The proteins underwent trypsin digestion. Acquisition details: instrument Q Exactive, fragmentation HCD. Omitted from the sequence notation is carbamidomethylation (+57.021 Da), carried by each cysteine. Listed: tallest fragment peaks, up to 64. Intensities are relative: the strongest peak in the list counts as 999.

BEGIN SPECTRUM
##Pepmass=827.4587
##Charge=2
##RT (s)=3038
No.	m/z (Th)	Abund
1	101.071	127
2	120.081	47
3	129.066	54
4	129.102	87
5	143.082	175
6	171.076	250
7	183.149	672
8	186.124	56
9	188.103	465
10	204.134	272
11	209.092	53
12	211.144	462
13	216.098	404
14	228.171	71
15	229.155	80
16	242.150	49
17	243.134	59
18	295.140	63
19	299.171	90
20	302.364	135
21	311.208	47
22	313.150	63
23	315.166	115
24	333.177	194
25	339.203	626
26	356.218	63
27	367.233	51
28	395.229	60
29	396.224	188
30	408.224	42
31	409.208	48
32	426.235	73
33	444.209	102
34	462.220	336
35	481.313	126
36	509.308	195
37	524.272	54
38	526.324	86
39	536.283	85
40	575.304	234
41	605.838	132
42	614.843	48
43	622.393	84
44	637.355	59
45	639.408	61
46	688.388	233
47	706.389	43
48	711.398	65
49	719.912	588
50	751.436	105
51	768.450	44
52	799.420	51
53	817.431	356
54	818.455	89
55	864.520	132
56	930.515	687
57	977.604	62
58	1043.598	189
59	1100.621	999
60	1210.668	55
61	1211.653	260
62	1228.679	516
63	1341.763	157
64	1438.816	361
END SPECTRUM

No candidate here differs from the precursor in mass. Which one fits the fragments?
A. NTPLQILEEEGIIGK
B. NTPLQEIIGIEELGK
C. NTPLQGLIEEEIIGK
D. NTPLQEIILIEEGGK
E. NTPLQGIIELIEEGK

E
The matched b and y ions number 10 for A, 12 for B, 14 for C, 10 for D and 17 for E.

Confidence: 99%
Ions assigned: 101.071 [imm(Q)] | 129.102 [y1-H2O] | 183.149 [int PL-CO] | 186.124 [y2-H2O] | 188.103 [a2] | 204.134 [y2] | 211.144 [int PL] | 216.098 [b2] | 242.150 [int LQ] | 243.134 [int IE] | 295.140 [b3-H2O] | 299.171 [int LQG] | 313.150 [b3] | 315.166 [y3-H2O] | 333.177 [y3] | 339.203 [int PLQ] | 356.218 [int IIE] | 396.224 [int PLQG] | 408.224 [b4-H2O] | 409.208 [b4-NH3] | 426.235 [b4] | 444.209 [y4-H2O] | 462.220 [y4] | 509.308 [int PLQGI] | 536.283 [b5-H2O] | 575.304 [y5] | 605.838 [y11-H2O²⁺] | 614.843 [y11²⁺] | 622.393 [int PLQGII] | 688.388 [y6] | 706.389 [b7-H2O] | 711.398 [y13-NH3²⁺] | 719.912 [y13²⁺] | 799.420 [y7-H2O] | 817.431 [y7] | 818.455 [precursor-H2O²⁺] | 930.515 [y8] | 1043.598 [y9] | 1100.621 [y10] | 1210.668 [y11-H2O] | 1211.653 [y11-NH3] | 1228.679 [y11] | 1341.763 [y12] | 1438.816 [y13]